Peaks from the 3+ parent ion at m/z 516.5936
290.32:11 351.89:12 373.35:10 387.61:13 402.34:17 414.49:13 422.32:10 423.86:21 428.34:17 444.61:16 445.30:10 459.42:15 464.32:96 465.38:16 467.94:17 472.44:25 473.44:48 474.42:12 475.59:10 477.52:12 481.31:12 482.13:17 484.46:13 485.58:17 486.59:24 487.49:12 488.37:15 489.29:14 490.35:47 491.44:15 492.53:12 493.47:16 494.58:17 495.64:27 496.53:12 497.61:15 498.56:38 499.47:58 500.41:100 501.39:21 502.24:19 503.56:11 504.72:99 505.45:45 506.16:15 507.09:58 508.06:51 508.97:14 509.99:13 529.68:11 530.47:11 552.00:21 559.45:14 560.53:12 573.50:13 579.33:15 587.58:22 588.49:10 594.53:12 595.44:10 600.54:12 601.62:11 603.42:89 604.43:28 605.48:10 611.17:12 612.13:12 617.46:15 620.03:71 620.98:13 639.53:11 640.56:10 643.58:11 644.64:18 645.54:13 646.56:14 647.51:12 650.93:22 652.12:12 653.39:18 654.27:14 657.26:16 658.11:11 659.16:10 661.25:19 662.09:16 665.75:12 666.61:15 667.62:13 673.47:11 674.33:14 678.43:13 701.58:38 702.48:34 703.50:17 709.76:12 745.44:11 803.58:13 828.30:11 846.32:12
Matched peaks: y4 (490.35); y5 (603.42); y7 (803.58); y7(2+) (402.34); y12(2+) (653.39); b7 (674.33); b8(2+) (373.35); b9 (846.32); b9(2+) (423.86); b10(2+) (473.44); b12(2+) (594.53); b14(2+) (701.58); b10-H2O(2+) (464.32); y4 M+1 (491.44); y5 M+1 (604.43)
Best candidate: AGNNAMDATVLEITK
P(correct): 0.99
Mass error: -4.6 ppm
Share of listed intensity explained: 23%
Measured neutral mass: 1546.759 Da
Residues the ladder does not order: A1-N3, N4-D7, I13-T14

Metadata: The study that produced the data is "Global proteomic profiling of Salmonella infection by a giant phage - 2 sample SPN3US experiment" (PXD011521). The sample was digested using trypsin. Recorded on LTQ Orbitrap Velos. Fragment tolerance: 0.5 m/z.